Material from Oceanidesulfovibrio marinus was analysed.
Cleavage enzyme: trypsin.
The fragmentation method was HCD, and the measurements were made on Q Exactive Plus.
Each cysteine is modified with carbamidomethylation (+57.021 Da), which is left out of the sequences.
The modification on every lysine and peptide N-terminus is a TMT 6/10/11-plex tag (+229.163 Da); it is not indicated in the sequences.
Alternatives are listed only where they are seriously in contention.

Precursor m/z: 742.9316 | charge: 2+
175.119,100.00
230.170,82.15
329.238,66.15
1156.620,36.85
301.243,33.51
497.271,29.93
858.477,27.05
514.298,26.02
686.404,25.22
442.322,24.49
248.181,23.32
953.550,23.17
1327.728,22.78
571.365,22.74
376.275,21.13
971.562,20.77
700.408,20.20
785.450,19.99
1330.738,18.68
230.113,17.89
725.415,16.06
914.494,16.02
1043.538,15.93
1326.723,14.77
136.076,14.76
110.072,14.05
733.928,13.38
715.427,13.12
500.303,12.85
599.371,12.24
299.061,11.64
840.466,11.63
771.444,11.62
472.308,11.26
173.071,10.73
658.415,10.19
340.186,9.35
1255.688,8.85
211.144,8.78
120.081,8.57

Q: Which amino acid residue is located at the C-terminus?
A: Residue: arginine (R).

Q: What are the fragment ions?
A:
175.119	y1
211.144	internal IP
230.170	whole tag
301.243	a1
329.238	b1
340.186	internal PLE
442.322	b2
497.271	y4-NH3
514.298	y4
571.365	b3
700.408	b4
733.928	p-H2O^2+
771.444	b5
785.450	y7
840.466	b6-H2O
858.477	b6
914.494	y8
953.550	b7-H2O
971.562	b7
1043.538	y9
1156.620	y10

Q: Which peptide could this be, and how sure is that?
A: VLEEASIPLER, probability 0.99